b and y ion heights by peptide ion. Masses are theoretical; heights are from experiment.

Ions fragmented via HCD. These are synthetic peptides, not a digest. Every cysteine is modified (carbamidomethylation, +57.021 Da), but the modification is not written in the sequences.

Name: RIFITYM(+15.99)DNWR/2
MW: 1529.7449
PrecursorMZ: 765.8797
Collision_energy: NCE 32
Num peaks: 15
175.119 31 y1
361.198 4 y2
417.261 4 b3
475.241 100 y3
501.211 3 y7^2
530.345 11 b4
590.268 6 y4
631.393 5 b5
794.456 8 b6
1056.518 21 b8
1114.499 3 y8
1170.561 10 b9
1261.567 4 y9
1356.641 4 b10
1374.651 7 y10

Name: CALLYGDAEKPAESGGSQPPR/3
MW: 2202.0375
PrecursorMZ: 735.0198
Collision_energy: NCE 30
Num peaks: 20
175.119 14 y1
232.075 18 b2
272.172 4 y2
345.159 100 b3
369.224 16 y3
458.243 15 b4
541.765 12 y11^2
605.812 23 y12^2
621.307 9 b5
698.358 16 y7
705.852 18 y14^2
763.366 13 y15^2
785.390 23 y8
791.876 62 y16^2
873.408 100 y17^2
914.433 12 y9
929.950 36 y18^2
985.470 8 y10
1082.522 96 y11
1210.617 11 y12

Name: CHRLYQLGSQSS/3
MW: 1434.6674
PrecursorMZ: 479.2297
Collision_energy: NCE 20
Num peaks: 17
106.050 17 y1
193.082 38 y2
298.097 2 b2
365.676 2 b5^2
429.706 12 b6^2
454.198 1 b3
486.248 11 b7^2
514.758 24 b8^2
558.274 35 b9^2
567.282 16 b4
622.304 100 b10^2
665.820 72 b11^2
730.345 3 b5
858.404 5 b6
971.488 4 b7
1028.509 2 b8
1115.542 3 b9

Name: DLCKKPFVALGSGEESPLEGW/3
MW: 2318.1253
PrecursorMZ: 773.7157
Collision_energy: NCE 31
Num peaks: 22
205.097 91 y1
229.118 8 b2
262.119 100 y2
389.149 18 b3
391.161 11 y3
504.245 3 y4
517.244 3 b4
530.286 3 b9^2
601.298 21 y5
645.339 12 b5
687.366 5 b13^2
688.330 5 y6
751.887 18 b14^2
816.409 16 b15^2
859.925 34 b16^2
908.451 7 b17^2
964.993 11 b18^2
988.528 9 b8
1029.514 17 b19^2
1058.025 9 b20^2
1059.566 5 b9
1172.650 6 b10

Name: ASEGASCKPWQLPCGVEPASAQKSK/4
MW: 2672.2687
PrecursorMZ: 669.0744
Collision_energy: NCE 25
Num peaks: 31
147.113 4 y1
159.076 13 b2
288.119 3 b3
345.140 5 b4
408.732 26 y8^2
416.178 5 b5
453.563 18 y13^3
473.254 3 y9^2
491.257 4 y14^3
551.299 2 y11^2
561.336 2 y5
601.767 5 b11^2
628.321 5 y17^3
631.314 5 y12^2
648.367 6 y6
658.309 11 b12^2
679.840 100 y13^2
724.363 9 y19^3
736.382 15 y14^2
753.373 27 y20^3
777.052 9 y21^3
796.060 50 y22^3
800.412 5 y15^2
815.361 4 b15^2
816.457 31 y8
839.074 25 y23^3
868.084 4 y24^3
941.978 6 y17^2
945.500 7 y9
1315.610 4 b12
1358.673 5 y13

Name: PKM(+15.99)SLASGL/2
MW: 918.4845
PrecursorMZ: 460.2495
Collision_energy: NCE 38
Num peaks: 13
132.102 100 y1
189.123 86 y2
226.155 31 b2
276.155 14 y3
322.675 1 b6^2
347.193 1 y4
373.190 6 b3
394.702 1 b8^2
460.222 8 b4
573.307 7 b5
644.344 6 b6
731.376 2 b7
788.397 3 b8

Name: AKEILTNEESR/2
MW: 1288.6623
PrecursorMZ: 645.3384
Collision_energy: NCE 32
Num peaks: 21
175.119 5 y1
200.139 48 b2
262.151 19 y2
329.182 40 b3
368.167 1 y6^2
391.194 7 y3
424.709 1 y7^2
442.266 19 b4
520.236 6 y4
555.350 8 b5
609.820 19 y10^2
634.279 20 y5
656.398 2 b6
735.327 78 y6
770.441 1 b7
848.411 97 y7
899.483 1 b8
961.495 68 y8
1028.526 1 b9
1090.537 100 y9
1218.632 1 y10

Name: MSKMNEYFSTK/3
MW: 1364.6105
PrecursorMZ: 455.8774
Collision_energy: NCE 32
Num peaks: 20
147.113 42 y1
219.080 5 b2
241.634 3 y4^2
248.160 50 y2
323.166 1 y5^2
335.193 87 y3
347.175 21 b3
361.154 2 b6^2
478.215 10 b4
482.261 100 y4
574.276 21 y9^2
592.258 8 b5
610.260 3 b10^2
617.792 38 y10^2
645.324 57 y5
721.301 14 b6
774.367 23 y6
884.364 2 b7
888.410 52 y7
1019.450 85 y8

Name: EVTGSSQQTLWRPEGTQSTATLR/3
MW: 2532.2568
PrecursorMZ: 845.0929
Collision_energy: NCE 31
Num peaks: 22
175.119 14 y1
229.118 35 b2
330.166 5 b3
387.187 3 b4
460.288 2 y4
474.219 3 b5
561.336 3 y5
580.799 7 y11^2
648.367 8 y6
658.849 62 y12^2
751.889 60 y13^2
776.426 4 y7
808.431 42 y14^2
858.955 74 y15^2
922.984 62 y16^2
934.495 12 y9
987.014 32 y17^2
1030.530 67 y18^2
1074.046 36 y19^2
1102.556 70 y20^2
1153.080 100 y21^2
1160.591 31 y11